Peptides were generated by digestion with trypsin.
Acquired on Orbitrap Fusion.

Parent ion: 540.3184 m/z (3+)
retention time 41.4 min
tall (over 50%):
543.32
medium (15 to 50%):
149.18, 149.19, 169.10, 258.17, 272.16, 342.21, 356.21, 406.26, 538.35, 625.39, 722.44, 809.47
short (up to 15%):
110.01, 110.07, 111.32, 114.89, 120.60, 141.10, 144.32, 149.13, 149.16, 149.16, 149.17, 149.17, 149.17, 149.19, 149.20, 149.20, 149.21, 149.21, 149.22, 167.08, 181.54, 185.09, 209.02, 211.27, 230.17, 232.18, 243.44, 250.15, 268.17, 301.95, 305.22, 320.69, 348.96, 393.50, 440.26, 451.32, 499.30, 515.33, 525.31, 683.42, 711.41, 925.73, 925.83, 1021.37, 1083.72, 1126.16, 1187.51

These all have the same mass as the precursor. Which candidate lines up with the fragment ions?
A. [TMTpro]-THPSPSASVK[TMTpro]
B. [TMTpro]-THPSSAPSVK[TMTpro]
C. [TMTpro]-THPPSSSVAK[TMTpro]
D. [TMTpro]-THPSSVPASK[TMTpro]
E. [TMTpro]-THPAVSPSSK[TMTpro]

E, sequence [TMTpro]-THPAVSPSSK[TMTpro]. b and y ions that find a matching peak: 5 for A, 5 for B, 5 for C, 6 for D and 11 for E.

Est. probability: 0.99
Peak assignments: 110.07 [H immonium], 141.10 [PA-CO internal], 167.08 [SP-H2O internal], 169.10 [PA internal], 185.09 [SP internal], 268.17 [PAV internal], 272.16 [b(2)^2+], 305.22 [cleaved tag], 320.69 [b(3)^2+], 356.21 [b(4)^2+], 406.26 [b(1)], 440.26 [b(6)-H2O^2+], 451.32 [y(1)], 515.33 [a(2)], 525.31 [b(2)-H2O], 538.35 [y(2)], 543.32 [b(2)], 625.39 [y(3)], 683.42 [a(4)], 711.41 [b(4)], 722.44 [y(4)], 809.47 [y(5)]